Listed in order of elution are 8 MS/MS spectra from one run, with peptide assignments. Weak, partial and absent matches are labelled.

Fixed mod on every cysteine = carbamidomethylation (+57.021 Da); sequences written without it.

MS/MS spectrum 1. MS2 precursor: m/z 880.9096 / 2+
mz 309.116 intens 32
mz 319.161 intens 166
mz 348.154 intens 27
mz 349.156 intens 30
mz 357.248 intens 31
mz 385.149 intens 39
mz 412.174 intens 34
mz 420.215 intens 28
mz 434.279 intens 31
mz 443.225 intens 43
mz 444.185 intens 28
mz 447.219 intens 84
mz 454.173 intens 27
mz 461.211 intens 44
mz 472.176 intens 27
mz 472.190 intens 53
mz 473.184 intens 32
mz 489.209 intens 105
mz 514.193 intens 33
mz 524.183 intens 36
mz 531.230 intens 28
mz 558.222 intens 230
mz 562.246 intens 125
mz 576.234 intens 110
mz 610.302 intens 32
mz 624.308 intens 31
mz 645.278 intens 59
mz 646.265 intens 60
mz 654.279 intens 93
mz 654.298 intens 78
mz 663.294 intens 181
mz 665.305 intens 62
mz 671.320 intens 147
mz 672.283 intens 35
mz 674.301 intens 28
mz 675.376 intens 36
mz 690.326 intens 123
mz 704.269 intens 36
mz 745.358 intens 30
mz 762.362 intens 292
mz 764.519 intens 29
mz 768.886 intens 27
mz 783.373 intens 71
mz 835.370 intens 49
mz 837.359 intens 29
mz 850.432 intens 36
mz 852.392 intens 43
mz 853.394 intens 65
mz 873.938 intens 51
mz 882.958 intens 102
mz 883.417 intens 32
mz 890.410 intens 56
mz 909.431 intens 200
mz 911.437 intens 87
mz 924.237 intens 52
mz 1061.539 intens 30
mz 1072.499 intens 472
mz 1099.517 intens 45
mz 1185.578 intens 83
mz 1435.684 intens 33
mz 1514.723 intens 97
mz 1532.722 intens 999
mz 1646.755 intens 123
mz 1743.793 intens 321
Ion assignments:
- 309.12: b3-NH3
- 319.16: y3
- 348.15: int. PYS
- 447.22: y4
- 461.21: a4
- 489.21: b4
- 562.25: y5
- 645.28: y6-H2O
- 646.27: y6-NH3
- 663.29: y6
- 671.32: b6-H2O
- 762.36: y7
- 852.39: b7
- 909.43: y8
- 1072.50: y9
- 1185.58: y10
- 1435.68: y12
- 1514.72: y13-H2O
- 1532.72: y13
- 1646.76: y14
Candidates, best first:
- NNPYSIYFVTDQN[Deamidated]GK (confidence 95%)
Monoisotopic mass: 1759.8053 Da
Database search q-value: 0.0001
Neutral mass: 1759.805 Da
Order not fixed by the main ion series: N13-K15

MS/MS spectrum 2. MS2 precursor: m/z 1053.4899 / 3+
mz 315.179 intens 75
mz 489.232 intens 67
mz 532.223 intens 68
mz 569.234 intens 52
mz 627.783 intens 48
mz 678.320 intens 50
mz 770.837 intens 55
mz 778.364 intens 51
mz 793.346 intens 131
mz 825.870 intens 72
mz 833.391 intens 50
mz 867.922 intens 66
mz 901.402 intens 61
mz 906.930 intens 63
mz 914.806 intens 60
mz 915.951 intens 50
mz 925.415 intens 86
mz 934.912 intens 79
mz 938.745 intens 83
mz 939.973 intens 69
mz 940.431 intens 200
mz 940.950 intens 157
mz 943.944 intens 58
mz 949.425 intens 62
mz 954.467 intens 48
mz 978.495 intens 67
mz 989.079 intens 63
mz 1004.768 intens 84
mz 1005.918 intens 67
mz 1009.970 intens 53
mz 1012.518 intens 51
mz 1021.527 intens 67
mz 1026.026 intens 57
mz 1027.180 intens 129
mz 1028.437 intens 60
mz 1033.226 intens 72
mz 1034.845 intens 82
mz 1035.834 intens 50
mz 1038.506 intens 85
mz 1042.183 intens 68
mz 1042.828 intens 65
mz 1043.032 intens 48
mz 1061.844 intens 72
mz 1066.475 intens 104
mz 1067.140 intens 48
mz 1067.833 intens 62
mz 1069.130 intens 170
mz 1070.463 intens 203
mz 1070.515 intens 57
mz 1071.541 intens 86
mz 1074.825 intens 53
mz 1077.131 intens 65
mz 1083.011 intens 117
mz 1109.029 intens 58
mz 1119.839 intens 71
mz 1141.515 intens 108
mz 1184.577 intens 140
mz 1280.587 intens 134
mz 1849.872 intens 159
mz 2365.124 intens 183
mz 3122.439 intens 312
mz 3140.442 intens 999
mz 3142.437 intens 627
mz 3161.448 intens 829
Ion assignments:
- 627.78: y12^2
- 770.84: y15^2
- 778.36: y8
- 793.35: b7
- 825.87: y16-H2O^2
- 925.42: y9
- 1280.59: b12
Candidates, best first:
- WAADSYVTTN[Deamidated]GLPIQQTGNSQFTGDDTAAK (confidence 30%)
- WAADSYVTTNGLPIQ[Deamidated]QTGNSQFTGDDTAAK (confidence 15%)
- WAADSYVTTNGLPIQQ[Deamidated]TGNSQFTGDDTAAK (confidence 5%)
- WAADSYVTTNGLPIQQTGN[Deamidated]SQFTGDDTAAK (confidence 5%)
Neutral mass: 3157.448 Da

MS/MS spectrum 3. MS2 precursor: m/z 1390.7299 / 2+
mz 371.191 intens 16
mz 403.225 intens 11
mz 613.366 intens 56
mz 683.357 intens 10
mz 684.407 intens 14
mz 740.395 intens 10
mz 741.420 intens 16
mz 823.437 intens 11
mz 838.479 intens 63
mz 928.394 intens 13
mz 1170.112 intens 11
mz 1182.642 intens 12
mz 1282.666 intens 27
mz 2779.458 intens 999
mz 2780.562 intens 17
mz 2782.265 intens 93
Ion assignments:
- 371.19: b3
- 403.23: y3
- 613.37: y5
- 683.36: y14-H2O^2
- 684.41: y6
- 740.40: b7
- 741.42: y7
- 823.44: b8-H2O
- 838.48: y8
- 1170.11: y24^2
- 1282.67: y13
Candidates, best first:
- IEQALQGTVSGVN[Deamidated]VTTQSGAPGAPLDIR (confidence 50%)
- IEQALQGTVSGVNVTTQSGAPGAPLDIR isolated at M+1 (confidence 30%)
Neutral mass: 2779.445 Da

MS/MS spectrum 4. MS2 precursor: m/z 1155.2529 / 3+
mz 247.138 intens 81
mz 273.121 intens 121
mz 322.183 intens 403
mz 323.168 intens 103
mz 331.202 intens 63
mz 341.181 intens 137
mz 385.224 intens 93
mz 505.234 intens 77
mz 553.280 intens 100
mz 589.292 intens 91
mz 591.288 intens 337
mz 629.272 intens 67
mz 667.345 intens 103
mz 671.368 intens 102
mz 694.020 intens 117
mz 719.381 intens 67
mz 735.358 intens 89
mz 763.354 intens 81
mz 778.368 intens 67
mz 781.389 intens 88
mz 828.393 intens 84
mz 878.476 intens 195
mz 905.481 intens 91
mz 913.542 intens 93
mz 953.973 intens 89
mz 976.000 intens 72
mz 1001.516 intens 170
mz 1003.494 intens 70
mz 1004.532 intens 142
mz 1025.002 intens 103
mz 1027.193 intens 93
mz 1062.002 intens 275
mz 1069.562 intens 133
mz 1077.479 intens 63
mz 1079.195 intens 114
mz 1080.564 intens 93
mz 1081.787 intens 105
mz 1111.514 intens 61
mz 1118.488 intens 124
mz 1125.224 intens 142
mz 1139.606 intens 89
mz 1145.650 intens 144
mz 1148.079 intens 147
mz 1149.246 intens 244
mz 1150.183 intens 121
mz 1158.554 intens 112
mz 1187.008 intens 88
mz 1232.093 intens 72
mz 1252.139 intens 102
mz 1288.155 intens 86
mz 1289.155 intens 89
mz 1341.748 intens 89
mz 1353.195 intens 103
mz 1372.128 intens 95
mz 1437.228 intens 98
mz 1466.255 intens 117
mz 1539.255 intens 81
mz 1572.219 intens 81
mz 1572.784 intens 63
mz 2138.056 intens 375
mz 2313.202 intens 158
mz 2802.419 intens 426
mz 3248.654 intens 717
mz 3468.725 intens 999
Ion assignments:
- 273.12: b3
- 322.18: y2
- 591.29: y5
- 671.37: y12^2
- 719.38: y6
- 1001.52: y9
- 1062.00: b20^2
- 1080.56: y20^2
- 1149.25: precursor-H2O^3
- 1232.09: b23^2
- 1252.14: y23^2
- 1341.75: y12
- 1437.23: b27^2
- 1466.26: y27^2
- 3248.65: y30
Candidates, best first:
- TNGIFQTQADIDNYKN[Deamidated]AAGVVIQPNAKPGDFR (confidence 40%)
- TNGIFQTQADIDN[Deamidated]YKNAAGVVIQPNAKPGDFR (confidence 25%)
- TNGIFQ[Deamidated]TQADIDNYKNAAGVVIQPNAKPGDFR (confidence 10%)
- TN[Deamidated]GIFQTQADIDNYKNAAGVVIQPNAKPGDFR (confidence 5%)
Neutral mass: 3462.737 Da

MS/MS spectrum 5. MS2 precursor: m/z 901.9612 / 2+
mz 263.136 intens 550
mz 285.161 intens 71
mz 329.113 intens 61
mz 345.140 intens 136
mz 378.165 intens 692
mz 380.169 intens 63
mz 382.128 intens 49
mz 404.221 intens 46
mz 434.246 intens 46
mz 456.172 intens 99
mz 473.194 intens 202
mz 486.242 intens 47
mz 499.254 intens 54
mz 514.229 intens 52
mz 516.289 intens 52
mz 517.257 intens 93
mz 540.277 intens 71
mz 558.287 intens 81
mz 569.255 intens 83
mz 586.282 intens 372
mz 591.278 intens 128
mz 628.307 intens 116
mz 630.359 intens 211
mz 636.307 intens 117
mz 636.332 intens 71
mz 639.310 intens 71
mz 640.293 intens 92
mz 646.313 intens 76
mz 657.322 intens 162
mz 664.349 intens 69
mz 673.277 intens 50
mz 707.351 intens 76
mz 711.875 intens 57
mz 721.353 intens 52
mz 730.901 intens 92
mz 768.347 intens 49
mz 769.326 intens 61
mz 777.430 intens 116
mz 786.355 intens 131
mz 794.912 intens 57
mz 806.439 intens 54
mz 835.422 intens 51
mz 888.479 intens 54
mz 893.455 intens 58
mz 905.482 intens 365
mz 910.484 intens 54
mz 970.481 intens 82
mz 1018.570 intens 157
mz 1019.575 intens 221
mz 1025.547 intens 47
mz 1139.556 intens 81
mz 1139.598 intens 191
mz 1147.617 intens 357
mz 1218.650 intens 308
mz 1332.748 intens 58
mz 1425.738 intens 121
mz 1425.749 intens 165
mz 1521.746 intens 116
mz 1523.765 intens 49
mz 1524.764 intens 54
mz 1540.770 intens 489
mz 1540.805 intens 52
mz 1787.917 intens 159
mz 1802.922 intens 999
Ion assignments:
- 263.14: y2
- 378.17: y3
- 499.25: b5-H2O
- 517.26: b5
- 591.28: y5
- 646.31: b6-H2O
- 721.35: b7
- 893.46: precursor-NH3^2
- 905.48: b9
- 1139.60: y11
- 1425.75: b14
- 1523.77: b15-NH3
- 1524.76: b15-NH3 iso1
- 1540.77: b15
Candidates, best first:
- TTVTNFGLAHVANVDPF (confidence 80%)
Neutral mass: 1801.908 Da

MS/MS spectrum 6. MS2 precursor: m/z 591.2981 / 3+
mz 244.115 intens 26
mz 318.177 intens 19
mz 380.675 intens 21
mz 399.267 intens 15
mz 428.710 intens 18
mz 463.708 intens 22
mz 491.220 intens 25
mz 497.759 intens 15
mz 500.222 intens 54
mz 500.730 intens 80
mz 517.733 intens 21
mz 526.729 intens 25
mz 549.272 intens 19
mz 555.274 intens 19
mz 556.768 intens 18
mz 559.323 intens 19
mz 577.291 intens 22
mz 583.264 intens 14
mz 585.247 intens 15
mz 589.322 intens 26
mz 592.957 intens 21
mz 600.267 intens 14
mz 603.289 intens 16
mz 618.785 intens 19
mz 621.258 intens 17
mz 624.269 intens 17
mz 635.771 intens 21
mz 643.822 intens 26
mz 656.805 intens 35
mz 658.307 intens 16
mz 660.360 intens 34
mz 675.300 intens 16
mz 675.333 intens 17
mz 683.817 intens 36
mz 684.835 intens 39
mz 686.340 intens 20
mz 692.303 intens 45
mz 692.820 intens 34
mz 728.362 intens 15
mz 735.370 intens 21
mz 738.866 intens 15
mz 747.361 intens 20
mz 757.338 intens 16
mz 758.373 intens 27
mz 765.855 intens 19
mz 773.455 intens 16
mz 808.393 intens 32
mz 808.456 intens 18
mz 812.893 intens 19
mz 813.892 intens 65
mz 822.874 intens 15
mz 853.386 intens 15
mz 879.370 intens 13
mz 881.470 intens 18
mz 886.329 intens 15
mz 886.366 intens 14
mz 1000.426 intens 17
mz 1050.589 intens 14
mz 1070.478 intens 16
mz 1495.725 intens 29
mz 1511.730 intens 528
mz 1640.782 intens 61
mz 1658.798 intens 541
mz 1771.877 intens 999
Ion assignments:
- 318.18: b3
- 463.71: y8^2
- 589.32: y5
- 618.79: y11-H2O^2
- 660.36: y6
- 675.33: y12-H2O^2
- 747.36: y14-H2O^2
- 773.46: y7
- 1511.73: y14
- 1640.78: y15-H2O
- 1658.80: y15
- 1771.88: precursor
Candidates, best first:
- LFGSITNIDIAEALEK plus a calcium ion in place of two protons (+37.947 Da), site not determined (confidence 40%)
Neutral mass: 1770.872 Da

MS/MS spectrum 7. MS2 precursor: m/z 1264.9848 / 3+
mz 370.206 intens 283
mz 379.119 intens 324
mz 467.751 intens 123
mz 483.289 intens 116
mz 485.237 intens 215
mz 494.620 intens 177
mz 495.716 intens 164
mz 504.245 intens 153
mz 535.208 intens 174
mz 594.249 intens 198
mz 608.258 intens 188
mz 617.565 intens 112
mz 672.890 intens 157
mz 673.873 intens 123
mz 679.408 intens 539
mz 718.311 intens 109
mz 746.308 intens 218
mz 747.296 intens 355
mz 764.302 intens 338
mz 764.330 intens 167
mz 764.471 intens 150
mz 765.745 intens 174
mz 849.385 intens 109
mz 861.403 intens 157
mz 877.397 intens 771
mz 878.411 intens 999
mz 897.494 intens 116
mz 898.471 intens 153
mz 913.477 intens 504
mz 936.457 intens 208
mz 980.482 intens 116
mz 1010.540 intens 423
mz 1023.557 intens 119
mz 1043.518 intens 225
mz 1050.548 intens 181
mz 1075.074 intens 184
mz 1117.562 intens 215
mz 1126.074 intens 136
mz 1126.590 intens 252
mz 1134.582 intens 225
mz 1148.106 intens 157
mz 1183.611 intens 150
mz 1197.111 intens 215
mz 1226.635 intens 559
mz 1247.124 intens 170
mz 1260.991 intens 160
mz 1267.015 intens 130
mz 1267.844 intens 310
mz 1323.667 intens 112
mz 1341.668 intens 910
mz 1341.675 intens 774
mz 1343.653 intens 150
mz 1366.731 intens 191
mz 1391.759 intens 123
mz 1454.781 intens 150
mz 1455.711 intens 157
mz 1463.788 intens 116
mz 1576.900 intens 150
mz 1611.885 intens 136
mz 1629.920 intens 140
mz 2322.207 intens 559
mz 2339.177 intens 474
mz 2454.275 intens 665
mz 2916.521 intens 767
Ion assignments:
- 370.21: int. NLAA
- 746.31: b8-H2O
- 747.30: b8-NH3
- 764.33: b8
- 877.40: b9
- 1010.54: y20^2
- 1323.67: y13-H2O
- 1341.67: y13
- 1454.78: y14
- 2322.21: b24-NH3
- 2339.18: b24
- 2916.52: y29
Candidates, best first:
- NDSGTFAALPLTLTN[Deamidated]GAQPVNLAAIPYTTYGGLVAGDK (confidence 45%)
- NDSGTFAALPLTLTNGAQ[Deamidated]PVNLAAIPYTTYGGLVAGDK (confidence 15%)
Neutral mass: 3791.933 Da

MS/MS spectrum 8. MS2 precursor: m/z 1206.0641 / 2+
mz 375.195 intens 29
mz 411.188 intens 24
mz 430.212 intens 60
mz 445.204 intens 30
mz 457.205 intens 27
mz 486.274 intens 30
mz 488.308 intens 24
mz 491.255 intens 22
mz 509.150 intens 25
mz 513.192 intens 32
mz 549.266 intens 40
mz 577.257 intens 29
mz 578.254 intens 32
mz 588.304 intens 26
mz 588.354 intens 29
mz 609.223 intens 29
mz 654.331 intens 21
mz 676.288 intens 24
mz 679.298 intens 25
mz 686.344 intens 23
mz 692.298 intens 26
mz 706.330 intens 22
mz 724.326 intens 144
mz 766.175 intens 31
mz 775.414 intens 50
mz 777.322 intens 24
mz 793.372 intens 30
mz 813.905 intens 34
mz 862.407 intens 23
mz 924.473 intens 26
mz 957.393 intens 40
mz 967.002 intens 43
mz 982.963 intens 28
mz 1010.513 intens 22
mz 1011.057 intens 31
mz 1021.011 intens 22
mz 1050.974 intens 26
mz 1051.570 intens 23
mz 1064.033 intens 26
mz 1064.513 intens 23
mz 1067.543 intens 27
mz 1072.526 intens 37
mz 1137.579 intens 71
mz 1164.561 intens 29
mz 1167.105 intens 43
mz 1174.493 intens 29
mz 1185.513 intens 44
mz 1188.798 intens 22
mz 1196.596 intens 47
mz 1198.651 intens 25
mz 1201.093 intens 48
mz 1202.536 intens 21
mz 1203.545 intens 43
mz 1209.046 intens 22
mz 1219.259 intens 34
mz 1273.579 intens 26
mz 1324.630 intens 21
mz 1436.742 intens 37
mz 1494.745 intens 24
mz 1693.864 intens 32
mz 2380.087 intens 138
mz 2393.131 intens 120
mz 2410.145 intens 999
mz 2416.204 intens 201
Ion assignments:
- 430.21: b4-H2O
- 549.27: a5
- 577.26: b5
- 706.33: b6-H2O
- 724.33: b6
- 775.41: y7
- 957.39: b8-NH3
- 1137.58: y10
- 1185.51: b10-NH3
- 1202.54: b10
- 1203.55: b10 iso1
- 1273.58: b11
- 1436.74: y13
- 2410.15: precursor
Candidates, best first:
- NFSVEFSYDLANFTSTTLEPK isolated at M+1 (confidence 70%)
Neutral mass: 2410.114 Da (M+1 peak)

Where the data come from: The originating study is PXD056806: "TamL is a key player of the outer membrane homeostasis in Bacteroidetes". The specimen is from Flavobacterium johnsoniae. Sample conditions: medium: CYE medium. Cleaved with trypsin. The instrument was timsTOF Pro.